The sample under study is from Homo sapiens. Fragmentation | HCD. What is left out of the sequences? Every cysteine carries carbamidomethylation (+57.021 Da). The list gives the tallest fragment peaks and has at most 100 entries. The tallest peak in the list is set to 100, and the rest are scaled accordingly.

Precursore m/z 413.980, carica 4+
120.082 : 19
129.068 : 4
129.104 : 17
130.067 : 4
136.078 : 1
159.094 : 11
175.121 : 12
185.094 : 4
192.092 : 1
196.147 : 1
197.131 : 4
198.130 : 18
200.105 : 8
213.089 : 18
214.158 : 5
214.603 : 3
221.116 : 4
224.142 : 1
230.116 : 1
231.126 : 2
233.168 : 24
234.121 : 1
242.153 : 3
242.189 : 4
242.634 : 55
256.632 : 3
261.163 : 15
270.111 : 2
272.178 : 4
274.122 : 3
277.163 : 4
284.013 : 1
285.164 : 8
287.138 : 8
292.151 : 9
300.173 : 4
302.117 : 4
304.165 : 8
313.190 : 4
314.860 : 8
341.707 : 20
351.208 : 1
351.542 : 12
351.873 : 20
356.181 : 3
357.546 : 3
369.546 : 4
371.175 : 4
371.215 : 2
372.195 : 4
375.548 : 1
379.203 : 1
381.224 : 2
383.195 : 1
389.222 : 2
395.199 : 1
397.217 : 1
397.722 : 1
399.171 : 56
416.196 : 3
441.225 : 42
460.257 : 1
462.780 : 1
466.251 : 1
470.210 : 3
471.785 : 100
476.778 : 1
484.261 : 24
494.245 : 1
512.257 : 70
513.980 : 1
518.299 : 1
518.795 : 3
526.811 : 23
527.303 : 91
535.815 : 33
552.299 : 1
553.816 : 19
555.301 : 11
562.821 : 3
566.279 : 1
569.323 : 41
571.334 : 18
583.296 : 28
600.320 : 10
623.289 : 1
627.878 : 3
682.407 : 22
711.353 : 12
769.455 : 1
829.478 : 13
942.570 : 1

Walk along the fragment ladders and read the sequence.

The precursor at m/z 413.980 with charge 4+ has a neutral mass of 1651.891 Da.

y series | from C-terminus | start H2O + H+ (19.018):
y1 175.121: +156.103 = R
y2 304.165: +129.044 = E
y3 441.225: +137.060 = H
y4 569.323: +128.098 = K
y5 682.407: +113.084 = L/I
y6 829.478: +147.071 = F
y7 942.570: +113.092 = L/I
Remainder from the last y ion to MH+: 710.33 = an open gap

b ladder, read from the N-terminal end, beginning with a proton (1.007):
b2 213.089: +212.082 = tentatively D + P, order unknown
b3 399.171: +186.082 = W
b4 512.257: +113.086 = L/I
b5 583.296: +71.039 = A
b6 711.353: +128.057 = Q

That gives (212.082 Da)WLAQLFLKHER; these steps do not settle the rest. Leu and Ile weigh the same, so both are written L.

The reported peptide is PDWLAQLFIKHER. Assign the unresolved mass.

212.082 = PD (calculated 212.080)
Total: 1651.883 Da calculated, 1651.891 Da from the precursor.

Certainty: 0.99
Peak labels: 471.785 [y7 2+] | 527.303 [y8-NH3 2+] | 512.257 [b4] | 399.171 [b3] | 441.225 [y3] | 569.323 [y4] | 535.815 [y8 2+] | 583.296 [b5] | 233.168 [int. LF-CO] | 484.261 [a4] | 526.811 [y8-H2O 2+] | 682.407 [y5] | 341.707 [y5 2+] | 120.082 [immonium F] | 571.334 [y9 2+] | 213.089 [b2] | 261.163 [int. LF] | 829.478 [y6] | 175.121 [y1] | 711.353 [b6] | 159.094 [immonium W] | 555.301 [a5] | 304.165 [y2] | 314.860 [y7 3+] | 287.138 [y2-NH3] | 285.164 [y4 2+] | 200.105 [int. AQ] | 214.158 [int. QL-CO] | 242.189 [int. IK] | 221.116 [y3 2+] | 302.117 [int. DW] | 272.178 [int. WL-CO] | 277.163 [y6 3+] | 300.173 [int. WL] | 185.094 [a2] | 313.190 [int. LAQ] | 371.175 [a3] | 627.878 [y10 2+] | 274.122 [int. DW-CO] | 562.821 [y9-NH3 2+] | 242.153 [int. QL] | 357.546 [y8 3+] | 381.224 [y9 3+] | 389.222 [int. QLF] | 371.215 [int. WLA] | 942.570 [y7] | 552.299 [y4-NH3] | 462.780 [y7-H2O 2+] | 494.245 [b4-H2O]